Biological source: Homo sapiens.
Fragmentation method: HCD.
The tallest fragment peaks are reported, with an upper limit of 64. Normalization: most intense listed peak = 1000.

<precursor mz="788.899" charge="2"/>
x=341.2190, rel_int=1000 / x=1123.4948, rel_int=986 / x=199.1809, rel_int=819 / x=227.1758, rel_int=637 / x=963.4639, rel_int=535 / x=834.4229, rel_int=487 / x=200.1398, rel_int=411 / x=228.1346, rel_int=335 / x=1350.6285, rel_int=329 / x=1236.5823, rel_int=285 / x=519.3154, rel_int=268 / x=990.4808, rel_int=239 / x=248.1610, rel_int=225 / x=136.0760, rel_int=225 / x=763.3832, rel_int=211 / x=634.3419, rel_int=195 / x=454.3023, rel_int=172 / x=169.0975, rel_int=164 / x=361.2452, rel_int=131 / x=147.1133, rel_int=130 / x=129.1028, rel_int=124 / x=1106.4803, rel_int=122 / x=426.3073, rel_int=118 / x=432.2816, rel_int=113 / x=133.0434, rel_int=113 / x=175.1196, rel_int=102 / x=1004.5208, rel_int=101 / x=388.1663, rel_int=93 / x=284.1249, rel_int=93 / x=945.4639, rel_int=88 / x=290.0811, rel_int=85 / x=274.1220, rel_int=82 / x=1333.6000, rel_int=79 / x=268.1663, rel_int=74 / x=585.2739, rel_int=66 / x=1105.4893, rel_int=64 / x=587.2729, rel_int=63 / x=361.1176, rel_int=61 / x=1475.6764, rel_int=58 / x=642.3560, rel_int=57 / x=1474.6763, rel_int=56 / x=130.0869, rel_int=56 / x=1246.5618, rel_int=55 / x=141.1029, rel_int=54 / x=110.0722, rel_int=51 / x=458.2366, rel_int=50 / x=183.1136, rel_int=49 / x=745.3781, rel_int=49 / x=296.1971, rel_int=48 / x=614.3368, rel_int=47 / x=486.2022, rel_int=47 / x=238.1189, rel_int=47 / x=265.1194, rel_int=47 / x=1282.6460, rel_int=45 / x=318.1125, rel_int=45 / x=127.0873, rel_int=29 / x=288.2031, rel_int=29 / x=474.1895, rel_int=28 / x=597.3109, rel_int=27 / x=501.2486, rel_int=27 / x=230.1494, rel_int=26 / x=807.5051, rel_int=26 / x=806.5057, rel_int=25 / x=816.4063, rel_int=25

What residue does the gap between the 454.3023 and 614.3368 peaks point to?
The separation is 160.0345, consistent with cysteine (C) with carbamidomethylation at residue mass 160.0306.

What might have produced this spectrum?
1. LLNLC(+57.02)EAEDSALTK, very high

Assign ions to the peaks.
y1-H2O 129.1028, y1-NH3 130.0869, immonium C(cam) 133.0434, y1 147.1133, a2 199.1809, int(LN-CO) 200.1398, b2 227.1758, int(LN) 228.1346, y2-H2O 230.1494, y2 248.1610, int(LC(+57.02)) 274.1220, int(C(+57.02)E) 290.0811, b3 341.2190, int(C(+57.02)EA) 361.1176, y3 361.2452, int(NLC(+57.02)) 388.1663, a4 426.3073, y4 432.2816, b4 454.3023, int(LNLC(+57.02)) 501.2486, y5 519.3154, b5-NH3 597.3109, b5 614.3368, y6 634.3419, y7-H2O 745.3781, y7 763.3832, y8-H2O 816.4063, y8 834.4229, y9 963.4639, y10-H2O 1105.4893, y10 1123.4948, y11 1236.5823, y12-NH3 1333.6000, y12 1350.6285

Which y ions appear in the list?
y1, y2, y3, y4, y5, y6, y7, y8, y9, y10, y11 and y12.

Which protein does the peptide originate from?
Transformation/transcription domain-associated protein (TRRAP, Q9Y4A5), residues 1339 to 1352.

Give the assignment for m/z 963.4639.
At m/z 963.4639 the ion is y9, which denotes the last 9 residues (EAEDSALTK), charge 1+.